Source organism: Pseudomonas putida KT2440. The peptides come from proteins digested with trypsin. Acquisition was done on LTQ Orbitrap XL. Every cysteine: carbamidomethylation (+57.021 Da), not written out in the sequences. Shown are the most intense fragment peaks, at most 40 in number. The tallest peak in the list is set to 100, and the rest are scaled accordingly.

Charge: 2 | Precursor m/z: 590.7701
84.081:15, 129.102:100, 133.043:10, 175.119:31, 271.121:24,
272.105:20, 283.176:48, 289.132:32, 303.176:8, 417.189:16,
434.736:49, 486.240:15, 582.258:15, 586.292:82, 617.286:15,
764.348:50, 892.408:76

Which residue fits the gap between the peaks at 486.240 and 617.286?
For a gap of 131.046, the match is methionine (M), with residue mass 131.040.

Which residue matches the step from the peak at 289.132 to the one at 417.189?
The spacing of 128.057 matches glutamine (Q), whose residue mass is 128.059.

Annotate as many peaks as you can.
y7 892.41, y6 764.35, b2 289.13, y1 175.12, b2-18 271.12, b2-17 272.11, b3 417.19, y4 486.24, precursor-17^2 582.26, immonium K-17 84.08, y5 617.29, a1 133.04

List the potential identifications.
CKQFMSSHR (confidence 0.99)

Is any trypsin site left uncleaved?
Total missed: 1 (after K2).

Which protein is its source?
Arginine/ornithine transport ATP-binding protein AotP (aotP, Q88R51), residues 249 to 257.